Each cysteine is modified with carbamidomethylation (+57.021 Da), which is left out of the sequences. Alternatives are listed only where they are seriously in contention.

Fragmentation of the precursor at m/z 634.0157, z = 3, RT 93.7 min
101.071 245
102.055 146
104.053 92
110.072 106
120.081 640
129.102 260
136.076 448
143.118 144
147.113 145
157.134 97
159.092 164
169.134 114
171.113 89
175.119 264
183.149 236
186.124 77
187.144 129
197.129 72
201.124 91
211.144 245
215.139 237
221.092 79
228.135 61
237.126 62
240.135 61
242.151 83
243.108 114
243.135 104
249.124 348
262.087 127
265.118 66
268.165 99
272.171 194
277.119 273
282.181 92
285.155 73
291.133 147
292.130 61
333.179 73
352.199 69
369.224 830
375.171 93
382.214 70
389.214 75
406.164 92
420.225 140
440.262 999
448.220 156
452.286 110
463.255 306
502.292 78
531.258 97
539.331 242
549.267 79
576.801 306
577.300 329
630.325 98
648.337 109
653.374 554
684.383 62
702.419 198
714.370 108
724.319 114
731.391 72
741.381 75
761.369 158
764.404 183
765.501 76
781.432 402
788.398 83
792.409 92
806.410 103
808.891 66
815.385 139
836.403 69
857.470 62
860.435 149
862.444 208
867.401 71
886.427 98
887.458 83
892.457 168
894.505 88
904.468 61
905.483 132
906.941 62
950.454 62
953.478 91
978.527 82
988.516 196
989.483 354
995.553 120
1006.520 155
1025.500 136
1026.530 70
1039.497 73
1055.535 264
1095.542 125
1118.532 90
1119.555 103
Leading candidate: YGAGVTVTGVTIQNVAPPR, almost certain, 99%
Chemical formula: C84H138N24O26; Calculated mass: 1899.0214 Da; Mass error: +2.0 ppm; Intensity explained: 38%; Cleavages seen: 14 of 18; Residues the ladder does not order: Y1-G2, G4-V5, T8-G9, V10-T11
Fragment annotation:
- y1, 175.119
- y2, 272.171
- y3, 369.224
- y4, 440.262
- y5, 539.331
- y6, 653.374
- y7, 781.432
- b2, 221.092
- b3, 292.130
- b5, 448.220
- b6, 549.267
- b7, 648.337
- b9, 806.410
- b11, 1006.520
- y3-17, 352.199
- y7-17, 764.404
- b6-18, 531.258
- b7-18, 630.325
- b9-18, 788.398
- b10-18, 887.458
- b11-18, 988.516
- a5, 420.225
- a11, 978.527
- internal-AGV, 228.135
- internal-VAP, 268.165
- internal-NVA, 285.155
- imm. Q, 101.071
- imm. Y, 136.076

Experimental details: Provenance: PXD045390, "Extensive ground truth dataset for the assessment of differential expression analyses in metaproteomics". Proteins were subjected to digestion with trypsin. The spectra come from Orbitrap Exploris 480, and fragmentation was by HCD.